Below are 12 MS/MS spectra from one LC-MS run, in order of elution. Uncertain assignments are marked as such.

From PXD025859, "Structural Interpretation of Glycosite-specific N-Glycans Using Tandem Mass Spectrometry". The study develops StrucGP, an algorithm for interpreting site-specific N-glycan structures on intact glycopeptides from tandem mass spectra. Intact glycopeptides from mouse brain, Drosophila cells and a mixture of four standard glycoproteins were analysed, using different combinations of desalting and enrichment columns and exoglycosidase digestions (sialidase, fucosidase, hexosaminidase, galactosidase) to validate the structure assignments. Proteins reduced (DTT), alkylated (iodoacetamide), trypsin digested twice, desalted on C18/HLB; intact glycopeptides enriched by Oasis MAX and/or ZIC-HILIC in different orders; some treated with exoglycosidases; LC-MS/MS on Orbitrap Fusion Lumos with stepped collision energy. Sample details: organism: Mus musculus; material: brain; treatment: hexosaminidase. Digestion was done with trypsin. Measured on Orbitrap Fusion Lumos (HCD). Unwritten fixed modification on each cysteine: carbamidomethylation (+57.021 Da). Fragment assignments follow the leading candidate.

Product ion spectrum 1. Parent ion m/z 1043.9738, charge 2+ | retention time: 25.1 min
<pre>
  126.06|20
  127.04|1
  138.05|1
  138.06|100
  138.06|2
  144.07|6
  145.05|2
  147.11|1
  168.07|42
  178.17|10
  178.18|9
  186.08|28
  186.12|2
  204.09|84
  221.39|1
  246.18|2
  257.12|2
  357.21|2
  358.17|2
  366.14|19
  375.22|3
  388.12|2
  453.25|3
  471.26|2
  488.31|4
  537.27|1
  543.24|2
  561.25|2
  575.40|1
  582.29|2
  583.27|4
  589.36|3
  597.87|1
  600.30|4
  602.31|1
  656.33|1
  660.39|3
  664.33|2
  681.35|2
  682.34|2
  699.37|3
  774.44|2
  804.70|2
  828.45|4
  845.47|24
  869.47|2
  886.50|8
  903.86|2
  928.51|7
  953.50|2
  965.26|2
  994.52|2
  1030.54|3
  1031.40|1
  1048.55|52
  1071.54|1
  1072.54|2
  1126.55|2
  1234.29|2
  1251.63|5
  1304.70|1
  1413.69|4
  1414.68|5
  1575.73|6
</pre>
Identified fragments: {"HexNAc fragment oxonium": 138.06, "HexNAc fragment oxonium": 144.07, "y1": 147.11, "HexNAc-2H2O oxonium": 168.07, "HexNAc-H2O oxonium": 186.08, "HexNAc oxonium": 204.09, "y2": 246.18, "b3": 257.12, "y3-H2O": 357.21, "b4": 358.17, "HexHexNAc oxonium": 366.14, "y3": 375.22, "b5-H2O": 453.25, "b5": 471.26, "y4": 488.31, "b6-H2O": 582.29, "b6-NH3": 583.27, "y5": 589.36, "b6": 600.30, "y6": 660.39, "b7-H2O": 681.35, "b7-NH3": 682.34, "b7": 699.37, "y7": 774.44, "Y0": 845.47, "Y1": 1048.55, "Y2": 1251.63, "Y3": 1413.69, "Y3 isotope": 1414.68, "Y4": 1575.73}
Plausible peptides:
#1 ANATIEVK plus an N-glycan near 1241 Da; its composition is open (good, 90%)
Measured neutral mass: 2085.933 Da

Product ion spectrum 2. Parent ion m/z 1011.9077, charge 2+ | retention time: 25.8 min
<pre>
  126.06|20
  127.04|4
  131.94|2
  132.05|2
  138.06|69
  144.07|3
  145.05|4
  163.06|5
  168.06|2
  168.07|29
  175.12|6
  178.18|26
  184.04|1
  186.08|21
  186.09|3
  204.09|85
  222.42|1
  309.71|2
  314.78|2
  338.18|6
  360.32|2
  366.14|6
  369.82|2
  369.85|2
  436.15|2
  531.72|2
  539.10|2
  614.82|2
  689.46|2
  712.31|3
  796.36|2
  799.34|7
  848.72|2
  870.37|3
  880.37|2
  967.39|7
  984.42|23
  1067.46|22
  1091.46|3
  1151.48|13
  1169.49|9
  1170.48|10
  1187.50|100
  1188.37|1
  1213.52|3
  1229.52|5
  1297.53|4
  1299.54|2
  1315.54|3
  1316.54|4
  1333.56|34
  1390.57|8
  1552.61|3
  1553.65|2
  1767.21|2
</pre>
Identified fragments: {"HexNAc fragment oxonium": 138.06, "HexNAc fragment oxonium": 144.07, "HexNAc-2H2O oxonium": 168.07, "y1": 175.12, "HexNAc-H2O oxonium": 186.08, "b2": 186.09, "HexNAc oxonium": 204.09, "y2": 338.18, "HexHexNAc oxonium": 366.14, "y5": 712.31, "y6": 799.34, "y7": 870.37, "Y0": 984.42, "Y1": 1187.50, "Y1+Fuc": 1333.56, "Y2": 1390.57}
Plausible peptides:
#1 N[Glycan:HexNAc2Hex3Fuc1]ASNMEYR (good, 90%)
Mods: an N-glycan of composition HexNAc2Hex3Fuc1 on N1
Formula: C79H127N15O44S
Matched intensity: 69%
Cleavages seen: 5 of 7
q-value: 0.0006
Measured neutral mass: 2021.801 Da
Residues whose order the peaks leave open: N4-E6

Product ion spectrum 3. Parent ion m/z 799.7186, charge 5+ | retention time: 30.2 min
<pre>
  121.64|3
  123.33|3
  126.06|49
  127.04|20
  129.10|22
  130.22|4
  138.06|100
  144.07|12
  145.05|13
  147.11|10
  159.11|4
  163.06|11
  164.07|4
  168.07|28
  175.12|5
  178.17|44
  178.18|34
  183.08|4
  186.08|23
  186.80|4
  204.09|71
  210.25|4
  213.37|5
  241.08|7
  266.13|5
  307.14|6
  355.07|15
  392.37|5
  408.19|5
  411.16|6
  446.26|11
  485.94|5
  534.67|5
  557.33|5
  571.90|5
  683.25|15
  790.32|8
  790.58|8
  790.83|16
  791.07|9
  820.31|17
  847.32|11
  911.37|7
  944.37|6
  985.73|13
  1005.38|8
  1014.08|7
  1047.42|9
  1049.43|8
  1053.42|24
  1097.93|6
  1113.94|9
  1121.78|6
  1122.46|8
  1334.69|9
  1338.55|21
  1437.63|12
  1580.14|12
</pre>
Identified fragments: {"y1-H2O": 129.10, "HexNAc fragment oxonium": 138.06, "HexNAc fragment oxonium": 144.07, "y1": 147.11, "HexNAc-2H2O oxonium": 168.07, "HexNAc-H2O oxonium": 186.08, "HexNAc oxonium": 204.09, "y2": 307.14, "y3": 408.19, "y5": 683.25, "Y1++++": 790.32, "Y1++++ isotope": 790.58, "Y1++++ 2nd isotope": 790.83, "Y1++++ 3rd isotope": 791.07, "y6": 820.31, "Y0+++": 985.73, "y16++": 1005.38, "Y1+++": 1053.42, "y18++": 1097.93, "y11": 1338.55, "y12": 1437.63}
Plausible peptides:
#1 RCNQTTGQCDCHVGYQGLHCDTCK, glycosylated (about 1038 Da of glycan, composition uncertain), taking the precursor as the M+1 isotope peak (good, 90%)
Measured neutral mass: 3993.557 Da

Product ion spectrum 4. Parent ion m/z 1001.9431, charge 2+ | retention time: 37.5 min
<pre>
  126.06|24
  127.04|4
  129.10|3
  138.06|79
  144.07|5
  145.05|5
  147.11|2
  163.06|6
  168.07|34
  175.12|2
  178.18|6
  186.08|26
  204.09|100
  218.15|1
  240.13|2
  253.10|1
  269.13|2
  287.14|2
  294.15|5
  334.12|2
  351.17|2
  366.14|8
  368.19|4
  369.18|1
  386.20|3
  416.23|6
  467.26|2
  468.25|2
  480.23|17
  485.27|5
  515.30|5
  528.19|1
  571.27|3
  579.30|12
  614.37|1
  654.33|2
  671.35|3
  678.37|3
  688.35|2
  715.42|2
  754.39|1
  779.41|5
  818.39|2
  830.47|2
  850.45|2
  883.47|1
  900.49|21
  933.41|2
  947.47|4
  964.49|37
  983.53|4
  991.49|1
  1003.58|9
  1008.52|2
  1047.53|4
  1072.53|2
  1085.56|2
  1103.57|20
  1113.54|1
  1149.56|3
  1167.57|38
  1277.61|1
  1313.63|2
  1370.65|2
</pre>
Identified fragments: {"y1-H2O": 129.10, "HexNAc fragment oxonium": 138.06, "HexNAc fragment oxonium": 144.07, "y1": 147.11, "HexNAc-2H2O oxonium": 168.07, "HexNAc-H2O oxonium": 186.08, "HexNAc oxonium": 204.09, "b3-H2O": 269.13, "b3": 287.14, "y2": 294.15, "int. WM[Oxidation]": 334.12, "HexHexNAc oxonium": 366.14, "b4-H2O": 368.19, "b4-NH3": 369.18, "b4": 386.20, "y3-CH4SO": 416.23, "b5-H2O": 467.26, "b5-NH3": 468.25, "y3": 480.23, "b5": 485.27, "y4-CH4SO": 515.30, "Hex2HexNAc oxonium": 528.19, "y4": 579.30, "y5-CH4SO": 614.37, "b6-NH3": 654.33, "b6": 671.35, "y5": 678.37, "y6-CH4SO": 715.42, "b7-CH4SO": 754.39, "y6": 779.41, "b7": 818.39, "y7": 850.45, "Y0": 964.49, "Y1": 1167.57, "Y1+Fuc": 1313.63, "Y2": 1370.65}
Plausible peptides:
#1 N[Glycan:HexNAc2Hex3Fuc1]ATVVWM[Oxidation]K (good, 90%)
Mods: an N-glycan of composition HexNAc2Hex3Fuc1 on N1 and oxidation on M7
Formula: C83H135N13O41S
Matched intensity: 76%
Cleavages seen: 7 of 7
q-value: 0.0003
Measured neutral mass: 2001.872 Da
Residues whose order the peaks leave open: none

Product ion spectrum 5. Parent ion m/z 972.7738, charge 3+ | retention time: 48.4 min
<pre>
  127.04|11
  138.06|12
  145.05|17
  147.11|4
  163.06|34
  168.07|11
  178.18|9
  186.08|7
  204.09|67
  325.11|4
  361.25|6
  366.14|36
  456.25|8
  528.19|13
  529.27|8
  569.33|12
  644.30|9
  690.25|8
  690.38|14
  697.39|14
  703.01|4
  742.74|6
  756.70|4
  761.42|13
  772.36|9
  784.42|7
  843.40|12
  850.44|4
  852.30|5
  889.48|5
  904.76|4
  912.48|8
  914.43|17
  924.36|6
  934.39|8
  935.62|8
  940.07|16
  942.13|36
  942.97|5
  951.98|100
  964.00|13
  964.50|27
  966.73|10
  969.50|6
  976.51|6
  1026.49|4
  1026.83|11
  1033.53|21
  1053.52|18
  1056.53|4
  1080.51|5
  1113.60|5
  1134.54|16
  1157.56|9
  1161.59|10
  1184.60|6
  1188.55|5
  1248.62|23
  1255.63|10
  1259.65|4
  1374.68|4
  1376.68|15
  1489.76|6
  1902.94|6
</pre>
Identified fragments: {"HexNAc fragment oxonium": 138.06, "HexNAc-2H2O oxonium": 168.07, "HexNAc-H2O oxonium": 186.08, "HexNAc oxonium": 204.09, "HexHexNAc oxonium": 366.14, "Hex2HexNAc oxonium": 528.19, "y5": 529.27, "y6": 644.30, "Y3+++": 756.70, "y7": 772.36, "y8": 843.40, "Y0++": 850.44, "y9": 914.43, "Y1++": 951.98, "Y2++": 1053.52, "Y3++": 1134.54, "y12": 1157.56, "Y1": 1902.94}
Plausible peptides:
#1 INTTIGSVAAQDPDAAR, glycosylated (about 1216 Da of glycan, composition uncertain) (good, 90%)
Measured neutral mass: 2915.300 Da

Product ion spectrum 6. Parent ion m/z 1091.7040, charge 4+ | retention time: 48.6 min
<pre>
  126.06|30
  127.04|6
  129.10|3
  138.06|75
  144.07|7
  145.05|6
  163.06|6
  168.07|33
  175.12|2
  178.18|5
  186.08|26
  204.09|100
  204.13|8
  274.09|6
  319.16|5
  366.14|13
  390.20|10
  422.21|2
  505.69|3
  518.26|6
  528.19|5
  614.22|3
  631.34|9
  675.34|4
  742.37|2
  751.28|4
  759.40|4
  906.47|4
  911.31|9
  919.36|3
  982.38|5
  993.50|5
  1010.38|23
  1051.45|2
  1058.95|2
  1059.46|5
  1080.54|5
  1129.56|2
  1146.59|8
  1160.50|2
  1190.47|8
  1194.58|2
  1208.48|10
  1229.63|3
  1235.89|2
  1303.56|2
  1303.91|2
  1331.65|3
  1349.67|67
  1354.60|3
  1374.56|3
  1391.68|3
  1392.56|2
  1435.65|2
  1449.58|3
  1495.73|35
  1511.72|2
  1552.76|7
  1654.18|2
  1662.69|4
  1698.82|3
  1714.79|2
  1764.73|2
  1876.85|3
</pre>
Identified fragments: none made
Plausible peptides: unassigned
Measured neutral mass: 4362.787 Da

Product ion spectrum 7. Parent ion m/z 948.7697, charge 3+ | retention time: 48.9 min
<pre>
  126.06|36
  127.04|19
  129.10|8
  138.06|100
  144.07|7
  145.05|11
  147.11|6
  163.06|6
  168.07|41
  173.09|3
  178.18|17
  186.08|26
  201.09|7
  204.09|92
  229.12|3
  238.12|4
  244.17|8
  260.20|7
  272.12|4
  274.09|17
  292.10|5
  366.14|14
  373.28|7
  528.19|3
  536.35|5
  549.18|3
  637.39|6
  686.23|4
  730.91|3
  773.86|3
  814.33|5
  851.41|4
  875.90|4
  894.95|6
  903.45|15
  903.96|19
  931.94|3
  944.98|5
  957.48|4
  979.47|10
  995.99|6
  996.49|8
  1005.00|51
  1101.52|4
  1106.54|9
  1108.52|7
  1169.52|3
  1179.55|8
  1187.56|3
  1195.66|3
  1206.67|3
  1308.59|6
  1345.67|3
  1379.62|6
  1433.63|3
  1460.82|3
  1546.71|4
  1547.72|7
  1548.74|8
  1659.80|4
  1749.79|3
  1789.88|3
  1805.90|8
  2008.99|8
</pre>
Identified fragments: {"y1-H2O": 129.10, "HexNAc fragment oxonium": 138.06, "HexNAc fragment oxonium": 144.07, "y1": 147.11, "HexNAc-2H2O oxonium": 168.07, "HexNAc-H2O oxonium": 186.08, "HexNAc oxonium": 204.09, "y2": 260.20, "HexHexNAc oxonium": 366.14, "y3": 373.28, "Hex2HexNAc oxonium": 528.19, "y4": 536.35, "b4": 549.18, "y5": 637.39, "b5": 686.23, "b12++": 773.86, "b6": 814.33, "Y0++": 903.45, "Y0++ isotope": 903.96, "Y1++": 1005.00, "Y2++": 1106.54, "b9": 1169.52, "Y3++": 1187.56, "b11": 1433.63, "b12": 1546.71, "b12 isotope": 1547.72, "b12 2nd isotope": 1548.74, "b13": 1659.80, "Y0": 1805.90, "Y1": 2008.99}
Plausible peptides:
#1 WSCDHKQNITYLLK, glycosylated (about 1038 Da of glycan, composition uncertain) (good, 90%)
Measured neutral mass: 2843.287 Da

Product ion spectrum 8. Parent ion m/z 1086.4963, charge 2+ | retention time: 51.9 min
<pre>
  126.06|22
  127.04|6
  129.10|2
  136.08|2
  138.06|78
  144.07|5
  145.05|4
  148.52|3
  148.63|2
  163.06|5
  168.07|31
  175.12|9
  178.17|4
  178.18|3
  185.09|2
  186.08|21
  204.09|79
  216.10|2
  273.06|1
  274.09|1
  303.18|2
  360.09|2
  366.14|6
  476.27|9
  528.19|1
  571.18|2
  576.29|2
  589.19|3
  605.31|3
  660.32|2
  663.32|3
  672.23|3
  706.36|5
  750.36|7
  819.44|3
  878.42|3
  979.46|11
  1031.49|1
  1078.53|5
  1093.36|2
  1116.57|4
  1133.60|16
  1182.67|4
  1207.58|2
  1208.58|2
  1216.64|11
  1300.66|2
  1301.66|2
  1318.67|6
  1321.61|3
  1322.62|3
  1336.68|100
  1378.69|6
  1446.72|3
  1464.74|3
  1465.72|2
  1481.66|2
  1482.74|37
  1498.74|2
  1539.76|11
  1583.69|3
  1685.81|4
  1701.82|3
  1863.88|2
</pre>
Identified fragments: {"HexNAc fragment oxonium": 138.06, "HexNAc fragment oxonium": 144.07, "HexNAc-2H2O oxonium": 168.07, "y1": 175.12, "HexNAc-H2O oxonium": 186.08, "HexNAc oxonium": 204.09, "HexHexNAc oxonium": 366.14, "y4": 476.27, "Hex2HexNAc oxonium": 528.19, "y5": 605.31, "y6": 706.36, "y7": 819.44, "Y0": 1133.60, "Y1": 1336.68, "Y1+Fuc": 1482.74, "Y2": 1539.76, "Y2+Fuc": 1685.81, "Y3": 1701.82, "Y4": 1863.88}
Plausible peptides:
#1 LSN[Glycan:HexNAc2Hex3Fuc1]LTEGMLR (good, 90%)
Mods: an N-glycan of composition HexNAc2Hex3Fuc1 on N3
Formula: C87H150N16O45S
Matched intensity: 72%
Cleavages seen: 5 of 9
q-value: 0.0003
Measured neutral mass: 2170.978 Da
Residues whose order the peaks leave open: L1-N3, G7-L9

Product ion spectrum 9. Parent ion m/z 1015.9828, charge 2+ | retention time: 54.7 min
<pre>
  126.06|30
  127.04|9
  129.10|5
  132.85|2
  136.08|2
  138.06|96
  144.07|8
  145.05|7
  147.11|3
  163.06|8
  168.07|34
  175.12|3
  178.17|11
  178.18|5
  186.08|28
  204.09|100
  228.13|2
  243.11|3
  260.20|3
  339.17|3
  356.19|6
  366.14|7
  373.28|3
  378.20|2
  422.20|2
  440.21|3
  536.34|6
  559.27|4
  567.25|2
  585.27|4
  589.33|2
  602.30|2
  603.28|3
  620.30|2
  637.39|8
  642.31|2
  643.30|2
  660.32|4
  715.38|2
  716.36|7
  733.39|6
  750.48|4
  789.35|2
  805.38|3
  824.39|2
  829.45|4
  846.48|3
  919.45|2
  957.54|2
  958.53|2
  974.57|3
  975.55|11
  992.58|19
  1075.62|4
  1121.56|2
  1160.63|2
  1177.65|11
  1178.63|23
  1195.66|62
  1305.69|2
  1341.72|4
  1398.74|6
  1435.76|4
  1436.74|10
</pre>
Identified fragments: {"y1-H2O": 129.10, "immonium Y": 136.08, "HexNAc fragment oxonium": 138.06, "HexNAc fragment oxonium": 144.07, "y1": 147.11, "HexNAc-2H2O oxonium": 168.07, "HexNAc-H2O oxonium": 186.08, "HexNAc oxonium": 204.09, "int. NI": 228.13, "b2": 243.11, "y2": 260.20, "b3-NH3": 339.17, "b3": 356.19, "HexHexNAc oxonium": 366.14, "y3": 373.28, "int. ITY": 378.20, "b4-NH3": 440.21, "y4": 536.34, "b5-H2O": 602.30, "b5-NH3": 603.28, "b5": 620.30, "y5": 637.39, "b6-H2O": 715.38, "b6-NH3": 716.36, "b6": 733.39, "y6": 750.48, "b7-NH3": 829.45, "b7": 846.48, "Y0": 992.58, "Y1": 1195.66, "Y1+Fuc": 1341.72, "Y2": 1398.74}
Plausible peptides:
#1 QN[Glycan:HexNAc2Hex3Fuc1]ITYLLK (good, 90%)
Mods: an N-glycan of composition HexNAc2Hex3Fuc1 on N2
Formula: C86H143N13O42
Matched intensity: 71%
Cleavages seen: 6 of 7
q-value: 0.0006
Measured neutral mass: 2029.951 Da
Residues whose order the peaks leave open: Q1-N2

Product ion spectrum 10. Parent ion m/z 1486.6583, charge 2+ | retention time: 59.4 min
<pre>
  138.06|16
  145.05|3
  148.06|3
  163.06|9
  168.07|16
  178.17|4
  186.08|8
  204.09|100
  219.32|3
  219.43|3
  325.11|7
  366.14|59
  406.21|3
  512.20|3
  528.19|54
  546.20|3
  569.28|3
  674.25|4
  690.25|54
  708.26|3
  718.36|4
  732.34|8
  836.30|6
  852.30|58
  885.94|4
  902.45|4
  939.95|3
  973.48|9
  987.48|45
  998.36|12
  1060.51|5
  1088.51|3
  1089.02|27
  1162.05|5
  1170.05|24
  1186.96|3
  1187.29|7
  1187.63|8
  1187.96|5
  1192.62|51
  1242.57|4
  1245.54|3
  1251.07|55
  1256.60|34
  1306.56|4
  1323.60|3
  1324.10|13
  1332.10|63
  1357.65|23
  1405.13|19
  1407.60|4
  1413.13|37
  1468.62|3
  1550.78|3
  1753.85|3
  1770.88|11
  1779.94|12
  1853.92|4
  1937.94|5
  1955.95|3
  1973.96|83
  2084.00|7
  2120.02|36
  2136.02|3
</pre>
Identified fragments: {"HexNAc fragment oxonium": 138.06, "HexNAc-2H2O oxonium": 168.07, "HexNAc-H2O oxonium": 186.08, "HexNAc oxonium": 204.09, "HexHexNAc oxonium": 366.14, "y3": 406.21, "HexHexNAcFuc oxonium": 512.20, "Hex2HexNAc oxonium": 528.19, "y4": 569.28, "y5": 732.34, "Y0++": 885.94, "y7": 902.45, "y8": 973.48, "Y1++": 987.48, "Y1+Fuc++": 1060.51, "y9": 1088.51, "Y2++": 1089.02, "Y2+Fuc++": 1162.05, "Y3++": 1170.05, "Y4++": 1251.07, "y11": 1256.60, "Y5++": 1332.10, "y12": 1357.65, "Y0": 1770.88, "Y1": 1973.96, "Y1+Fuc": 2120.02}
Plausible peptides:
#1 ISN[Glycan:HexNAc2Hex4Fuc1]VTPADAGIYYCVK selected as M+1 (good, 90%)
Mods: an N-glycan of composition HexNAc2Hex4Fuc1 on N3
Formula: C125H199N21O59S
Matched intensity: 65%
Cleavages seen: 8 of 15
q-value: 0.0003
Measured neutral mass: 2971.302 Da (M+1 peak)
Residues whose order the peaks leave open: I1-V4, P6-A7, G10-I11, C14-K16

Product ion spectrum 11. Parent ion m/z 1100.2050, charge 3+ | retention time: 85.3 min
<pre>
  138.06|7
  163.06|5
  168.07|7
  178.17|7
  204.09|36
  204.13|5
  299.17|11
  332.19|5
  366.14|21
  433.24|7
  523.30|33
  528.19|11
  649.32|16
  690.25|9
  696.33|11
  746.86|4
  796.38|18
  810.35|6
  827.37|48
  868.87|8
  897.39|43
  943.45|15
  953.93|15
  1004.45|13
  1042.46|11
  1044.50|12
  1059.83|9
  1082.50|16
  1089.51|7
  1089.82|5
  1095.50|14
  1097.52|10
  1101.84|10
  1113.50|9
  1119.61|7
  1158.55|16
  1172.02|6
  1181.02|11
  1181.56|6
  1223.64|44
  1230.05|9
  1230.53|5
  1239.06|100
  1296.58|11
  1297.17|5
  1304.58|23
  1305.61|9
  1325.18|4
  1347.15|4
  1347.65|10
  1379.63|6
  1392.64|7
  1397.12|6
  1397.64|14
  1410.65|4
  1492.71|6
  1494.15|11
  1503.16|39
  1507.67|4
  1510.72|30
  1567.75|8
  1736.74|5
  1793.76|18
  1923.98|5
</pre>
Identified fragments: none made
Plausible peptides: unidentified
Measured neutral mass: 3297.593 Da

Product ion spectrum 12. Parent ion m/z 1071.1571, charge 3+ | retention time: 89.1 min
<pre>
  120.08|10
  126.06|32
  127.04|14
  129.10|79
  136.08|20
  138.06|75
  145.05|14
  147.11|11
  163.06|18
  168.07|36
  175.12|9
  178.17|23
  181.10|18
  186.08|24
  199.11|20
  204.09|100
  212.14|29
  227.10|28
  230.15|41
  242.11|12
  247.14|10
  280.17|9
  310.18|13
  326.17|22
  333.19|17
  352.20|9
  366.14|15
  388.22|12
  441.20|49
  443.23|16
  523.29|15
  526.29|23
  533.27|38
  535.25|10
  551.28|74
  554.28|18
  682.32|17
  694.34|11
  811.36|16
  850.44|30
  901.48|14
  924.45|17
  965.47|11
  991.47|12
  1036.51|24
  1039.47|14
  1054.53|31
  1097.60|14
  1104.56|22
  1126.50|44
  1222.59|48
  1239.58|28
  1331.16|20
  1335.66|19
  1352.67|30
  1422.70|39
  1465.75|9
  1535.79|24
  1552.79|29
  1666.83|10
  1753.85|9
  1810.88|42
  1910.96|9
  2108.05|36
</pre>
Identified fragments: none made
Plausible peptides: no peptide assigned
Measured neutral mass: 3210.449 Da